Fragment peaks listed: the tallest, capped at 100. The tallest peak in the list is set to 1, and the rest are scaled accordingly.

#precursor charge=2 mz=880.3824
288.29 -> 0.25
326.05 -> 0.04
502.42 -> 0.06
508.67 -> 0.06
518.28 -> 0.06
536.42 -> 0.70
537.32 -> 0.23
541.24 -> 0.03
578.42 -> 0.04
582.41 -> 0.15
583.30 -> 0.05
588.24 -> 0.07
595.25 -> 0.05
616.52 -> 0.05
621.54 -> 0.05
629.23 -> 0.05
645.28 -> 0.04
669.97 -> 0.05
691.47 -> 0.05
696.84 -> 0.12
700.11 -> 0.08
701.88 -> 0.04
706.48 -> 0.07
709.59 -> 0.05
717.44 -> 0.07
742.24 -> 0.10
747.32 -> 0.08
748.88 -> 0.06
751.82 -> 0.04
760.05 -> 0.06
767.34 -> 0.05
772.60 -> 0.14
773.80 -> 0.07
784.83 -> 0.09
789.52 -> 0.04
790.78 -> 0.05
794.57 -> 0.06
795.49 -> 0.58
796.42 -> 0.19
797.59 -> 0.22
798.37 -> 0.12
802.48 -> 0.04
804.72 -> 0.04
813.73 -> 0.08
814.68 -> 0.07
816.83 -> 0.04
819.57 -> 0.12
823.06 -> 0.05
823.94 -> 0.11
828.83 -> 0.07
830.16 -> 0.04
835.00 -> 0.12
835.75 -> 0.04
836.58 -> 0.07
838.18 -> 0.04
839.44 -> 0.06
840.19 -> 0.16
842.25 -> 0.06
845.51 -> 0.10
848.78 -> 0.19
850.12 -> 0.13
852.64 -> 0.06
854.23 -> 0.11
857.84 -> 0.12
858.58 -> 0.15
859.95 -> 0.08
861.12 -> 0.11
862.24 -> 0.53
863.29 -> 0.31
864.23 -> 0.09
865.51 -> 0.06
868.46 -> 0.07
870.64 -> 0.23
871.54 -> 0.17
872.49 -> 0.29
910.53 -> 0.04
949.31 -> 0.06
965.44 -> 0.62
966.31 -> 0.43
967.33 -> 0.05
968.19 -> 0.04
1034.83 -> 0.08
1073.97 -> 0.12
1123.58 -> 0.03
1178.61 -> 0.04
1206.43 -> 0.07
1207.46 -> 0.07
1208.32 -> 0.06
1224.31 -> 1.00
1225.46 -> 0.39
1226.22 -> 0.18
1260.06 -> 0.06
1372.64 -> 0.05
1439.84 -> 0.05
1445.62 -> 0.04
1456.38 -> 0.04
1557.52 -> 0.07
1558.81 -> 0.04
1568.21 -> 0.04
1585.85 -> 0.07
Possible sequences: no peptide assigned

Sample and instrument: Species: Serendipita vermifera MAFF 305830. Experimental condition: method: 2D LC-MS/MS, LTQ Orbitrap. Enzymatic digestion was performed using trypsin. Fragment tolerance: 0.5 m/z.